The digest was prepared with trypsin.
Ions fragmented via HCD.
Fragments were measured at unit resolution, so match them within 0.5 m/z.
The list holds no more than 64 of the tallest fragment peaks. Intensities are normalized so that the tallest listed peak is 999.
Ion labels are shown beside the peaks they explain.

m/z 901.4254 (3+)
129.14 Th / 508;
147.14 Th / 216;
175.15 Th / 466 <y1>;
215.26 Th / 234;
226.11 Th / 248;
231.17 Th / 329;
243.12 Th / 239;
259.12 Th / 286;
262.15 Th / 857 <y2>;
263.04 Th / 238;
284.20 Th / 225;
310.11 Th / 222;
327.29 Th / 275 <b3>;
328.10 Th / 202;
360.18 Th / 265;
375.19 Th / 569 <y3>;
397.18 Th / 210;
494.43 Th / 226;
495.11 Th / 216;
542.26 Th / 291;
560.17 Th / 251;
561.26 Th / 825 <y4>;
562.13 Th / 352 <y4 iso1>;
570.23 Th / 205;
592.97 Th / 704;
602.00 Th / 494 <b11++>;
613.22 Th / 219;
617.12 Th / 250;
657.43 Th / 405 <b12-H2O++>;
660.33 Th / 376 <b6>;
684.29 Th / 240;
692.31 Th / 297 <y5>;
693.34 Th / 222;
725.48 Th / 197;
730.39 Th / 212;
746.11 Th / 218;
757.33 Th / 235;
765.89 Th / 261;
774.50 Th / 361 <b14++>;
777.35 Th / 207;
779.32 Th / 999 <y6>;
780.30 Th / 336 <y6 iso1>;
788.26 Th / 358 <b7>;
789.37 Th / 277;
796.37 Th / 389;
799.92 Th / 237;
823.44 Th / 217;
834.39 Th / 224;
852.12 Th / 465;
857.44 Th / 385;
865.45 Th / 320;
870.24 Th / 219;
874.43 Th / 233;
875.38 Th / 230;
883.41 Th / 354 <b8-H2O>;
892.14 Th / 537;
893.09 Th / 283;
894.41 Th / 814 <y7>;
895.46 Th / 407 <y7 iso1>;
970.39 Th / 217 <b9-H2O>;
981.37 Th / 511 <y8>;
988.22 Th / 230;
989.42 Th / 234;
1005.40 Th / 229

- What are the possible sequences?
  {"KVVEGM[Oxidation]QLSLTEESSSSDSMWLSR": "very high, 99%"}

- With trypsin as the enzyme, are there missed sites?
  Missed cleavages: 1; C-terminal to K1.

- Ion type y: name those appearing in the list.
  y1, y2, y3, y4, y5, y6, y7 and y8.

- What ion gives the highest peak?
  Peak at m/z 779.32, assigned y6: the last 6 residues (SMWLSR), charge 1+.